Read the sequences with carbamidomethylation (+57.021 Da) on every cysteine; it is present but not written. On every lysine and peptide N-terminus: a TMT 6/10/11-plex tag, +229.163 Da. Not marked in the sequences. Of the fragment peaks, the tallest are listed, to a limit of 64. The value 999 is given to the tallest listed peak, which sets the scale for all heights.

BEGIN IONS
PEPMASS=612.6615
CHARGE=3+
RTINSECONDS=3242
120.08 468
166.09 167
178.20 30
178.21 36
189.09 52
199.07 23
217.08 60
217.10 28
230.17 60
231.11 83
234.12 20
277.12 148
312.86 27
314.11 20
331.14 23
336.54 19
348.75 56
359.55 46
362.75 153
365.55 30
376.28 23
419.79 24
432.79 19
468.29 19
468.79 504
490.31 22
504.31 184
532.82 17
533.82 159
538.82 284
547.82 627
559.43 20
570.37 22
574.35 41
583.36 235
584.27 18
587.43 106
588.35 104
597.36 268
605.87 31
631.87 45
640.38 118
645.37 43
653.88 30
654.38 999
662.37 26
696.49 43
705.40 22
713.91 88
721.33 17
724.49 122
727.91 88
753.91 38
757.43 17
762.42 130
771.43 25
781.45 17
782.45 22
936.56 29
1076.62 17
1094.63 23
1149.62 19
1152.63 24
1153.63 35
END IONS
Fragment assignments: [(166.09, "y(1)"), (587.43, "b(1)"), (724.49, "b(2)"), (362.75, "b(2)++"), (936.56, "b(4)"), (468.79, "b(4)++"), (504.31, "b(5)++"), (1094.63, "b(6)"), (547.82, "b(6)++"), (597.36, "b(7)++"), (654.38, "b(8)++"), (727.91, "b(9)++"), (771.43, "b(10)++"), (277.12, "y(2)-H2O"), (1076.62, "b(6)-H2O"), (538.82, "b(6)-H2O++"), (588.35, "b(7)-H2O++"), (645.37, "b(8)-H2O++"), (762.42, "b(10)-H2O++"), (559.43, "a(1)"), (696.49, "a(2)"), (189.09, "SE-CO internal"), (199.07, "SE-H2O internal"), (217.08, "SE internal"), (584.27, "PDASVN internal"), (120.08, "immonium F"), (230.17, "whole tag")]
ID: KHPDASVNFSEF, firm, 99%
Modifications: only the fixed ones
Cleavages seen: 10 of 11
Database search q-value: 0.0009
Neutral mass: 1834.963 Da

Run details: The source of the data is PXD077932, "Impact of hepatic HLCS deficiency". The analysed material came from Mus musculus. Sample conditions: run type: fraction series; material: liver; genotype: Hlcs floxed; time: 24 h fasted; tmt mix: eGFP-injected control and iCre-injected Hlcs liver knockout; fraction: 3. For digestion, trypsin was used. Mass spectrometer: Orbitrap Fusion Lumos. Fragmentation method: HCD.